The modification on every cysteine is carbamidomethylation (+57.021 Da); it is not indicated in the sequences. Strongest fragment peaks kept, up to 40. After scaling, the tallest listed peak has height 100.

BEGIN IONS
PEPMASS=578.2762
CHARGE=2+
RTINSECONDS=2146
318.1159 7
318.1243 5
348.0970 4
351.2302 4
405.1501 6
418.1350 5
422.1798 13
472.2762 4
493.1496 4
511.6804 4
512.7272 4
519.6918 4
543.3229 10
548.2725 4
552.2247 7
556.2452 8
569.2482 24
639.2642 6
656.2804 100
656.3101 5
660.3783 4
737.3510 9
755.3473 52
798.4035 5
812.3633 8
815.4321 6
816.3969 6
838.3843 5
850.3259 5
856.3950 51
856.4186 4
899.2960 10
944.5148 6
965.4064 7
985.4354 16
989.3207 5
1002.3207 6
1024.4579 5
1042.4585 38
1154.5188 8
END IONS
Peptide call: LGETVSFSCR
Est. probability: 0.99
Modifications: only the fixed ones; Theoretical neutral mass: 1154.5390 Da; Error: -1.0 ppm; Share of listed intensity explained: 66%; Precursor neutral mass: 1154.538 Da
Peak assignments:
m/z 422.18: y3+
m/z 569.25: y4+
m/z 656.28: y5+
m/z 755.35: y6+
m/z 856.40: y7+
m/z 985.44: y8+
m/z 1042.46: y9+
m/z 318.12: y2-NH3+
m/z 405.15: y3-NH3+
m/z 552.22: y4-NH3+
m/z 838.38: y7-H2O+
m/z 512.73: y9-H2O++

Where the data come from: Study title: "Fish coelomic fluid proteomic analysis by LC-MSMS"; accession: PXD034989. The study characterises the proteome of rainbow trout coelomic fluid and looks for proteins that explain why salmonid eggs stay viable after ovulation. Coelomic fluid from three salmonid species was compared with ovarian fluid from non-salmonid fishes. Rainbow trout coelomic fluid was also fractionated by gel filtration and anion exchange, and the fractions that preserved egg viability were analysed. Protease: trypsin. The measurements were made on timsTOF Pro.